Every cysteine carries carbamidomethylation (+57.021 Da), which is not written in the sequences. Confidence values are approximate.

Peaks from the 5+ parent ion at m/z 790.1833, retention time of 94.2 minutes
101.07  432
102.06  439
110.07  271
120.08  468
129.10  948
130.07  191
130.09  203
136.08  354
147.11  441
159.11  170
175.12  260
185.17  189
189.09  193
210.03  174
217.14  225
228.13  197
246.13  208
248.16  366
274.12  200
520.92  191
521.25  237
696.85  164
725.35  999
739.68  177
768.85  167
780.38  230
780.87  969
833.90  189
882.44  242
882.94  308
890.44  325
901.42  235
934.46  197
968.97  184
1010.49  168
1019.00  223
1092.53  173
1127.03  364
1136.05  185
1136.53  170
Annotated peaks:
m/z 725.35: y13^2
m/z 780.87: y14-17^2
m/z 129.10: y1-18
m/z 120.08: Imm-F
m/z 147.11: y1
m/z 102.06: Imm-E
m/z 101.07: Imm-Q
m/z 248.16: y2
m/z 1127.03: b21-18^2
m/z 890.44: b16^2
m/z 882.94: y16^2 13C
m/z 110.07: Imm-H
m/z 882.44: y16^2
m/z 780.38: y14-18^2
m/z 1019.00: b19-18^2
m/z 130.09: y1-17
m/z 228.13: internal-VQ
m/z 189.09: b2
m/z 833.90: b15^2
m/z 1136.05: b21^2
m/z 968.97: b18-17^2
m/z 1092.53: b20^2
m/z 768.85: b14-17^2
m/z 696.85: y12^2
Proposed peptide: STQTAEDKEEPLHSIISSTESVQGSTSKHEFQAETK
How sure: 0.90
Bond coverage: 9 of 35 | From protein: Heat shock protein 75 kDa, mitochondrial (TRAP1, Q12931) | Protein positions: 60-95 | Stretches of unproven order: S1-T2, Q3-I15, S17-E20, V22-Q23, S25-E34

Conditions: Species sampled: Homo sapiens. Experimental condition: strain: primary erythroid progenitor (CFU-E) cells; material: whole cell lysate; clinical group: healthy donor; treatment: unstimulated, growth factor deprived; method: label-free LC-MS/MS, Q Exactive. Fragmentation method: HCD.